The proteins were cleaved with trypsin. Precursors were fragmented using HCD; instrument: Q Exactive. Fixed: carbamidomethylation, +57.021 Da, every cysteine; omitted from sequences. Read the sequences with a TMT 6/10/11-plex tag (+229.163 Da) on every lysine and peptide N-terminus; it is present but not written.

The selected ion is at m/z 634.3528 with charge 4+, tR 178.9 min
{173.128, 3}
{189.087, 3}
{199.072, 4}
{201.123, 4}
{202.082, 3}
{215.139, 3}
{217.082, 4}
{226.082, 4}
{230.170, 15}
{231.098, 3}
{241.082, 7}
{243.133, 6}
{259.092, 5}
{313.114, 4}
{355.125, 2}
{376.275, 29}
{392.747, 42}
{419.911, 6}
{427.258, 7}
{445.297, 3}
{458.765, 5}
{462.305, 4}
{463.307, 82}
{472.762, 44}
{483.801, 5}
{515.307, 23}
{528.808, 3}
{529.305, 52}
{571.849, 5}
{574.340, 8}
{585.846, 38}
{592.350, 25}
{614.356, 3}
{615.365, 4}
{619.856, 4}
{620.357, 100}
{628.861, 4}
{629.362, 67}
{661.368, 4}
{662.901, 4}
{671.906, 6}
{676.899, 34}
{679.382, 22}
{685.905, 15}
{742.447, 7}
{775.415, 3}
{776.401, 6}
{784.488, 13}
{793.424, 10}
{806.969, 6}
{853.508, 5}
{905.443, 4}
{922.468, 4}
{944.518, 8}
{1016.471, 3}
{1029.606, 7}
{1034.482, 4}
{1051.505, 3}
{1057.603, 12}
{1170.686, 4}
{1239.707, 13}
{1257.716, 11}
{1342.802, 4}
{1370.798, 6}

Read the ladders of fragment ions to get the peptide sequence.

Taking the precursor at m/z 634.3528 with its charge of 4+, we get a neutral mass of 2533.382 Da.

The y series goes from the C-terminus, and its starting value is water plus a proton (19.018):
y1 376.275: +357.257 = K(+229.16)
y2 463.307: +87.032 = S
y3 592.350: +129.043 = E
y4 679.382: +87.032 = S
y5 793.424: +114.042 = N
y6 922.468: +129.044 = E
y7 1051.505: +129.037 = E
From the last y ion up to MH+: 1482.88 = residues left unassigned

b-ion series, N-terminus onward, starting at 1.007 (a proton):
b(n) 784.488: +783.481 = residues left unassigned
b(n) 944.518: +160.030 = C(+57.02)
b(n) 1057.603: +113.085 = L/I
b(n) 1170.686: +113.083 = L/I
b(n) 1257.716: +87.030 = S
b(n) 1370.798: +113.082 = L/I

Joining the ladders at b 1370.798 and y 1051.505: 113.09 = L/I

Sequence with mass gaps: <gap 783.481>CLLSLLEENSESK. L stands for leucine or isoleucine, which have the same mass.

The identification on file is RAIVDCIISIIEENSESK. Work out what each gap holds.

783.481 = [TMT6plex]-RAIVD (calculated 783.481)
Whole peptide: calculated 2533.383 Da, measured 2533.382.

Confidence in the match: 99%
Marked peaks: b9-18(2+) at 620.357 | y2 at 463.307 | b9(2+) at 629.362 | b7(2+) at 529.305 | b6(2+) at 472.762 | b5(2+) at 392.747 | b8(2+) at 585.846 | b10-18(2+) at 676.899 | y1 at 376.275 | y3 at 592.350 | y4 at 679.382 | whole tag at 230.170 | b10(2+) at 685.905 | b9-18 at 1239.707 | b5 at 784.488 | b7 at 1057.603 | b9 at 1257.716 | y5 at 793.424 | y3-18 at 574.340 | b6 at 944.518 | int EE-18 at 241.082 | b11(2+) at 742.447 | a7 at 1029.606 | b12(2+) at 806.969 | int IE at 243.133 | y5-17 at 776.401 | b10 at 1370.798 | int EE at 259.092 | a10 at 1342.802 | y6 at 922.468 | y7-17 at 1034.482 | b8 at 1170.686 | int IS at 201.123 | y6-17 at 905.443 | int SE at 217.082 | y4-18 at 661.368 | int SE-18 at 199.072 | int SE-28 at 189.087 | int NS at 202.082 | int IS-28 at 173.128 | int IE-28 at 215.139 | int EE-28 at 231.098 | y2-18 at 445.297 | y5-18 at 775.415 | y7 at 1051.505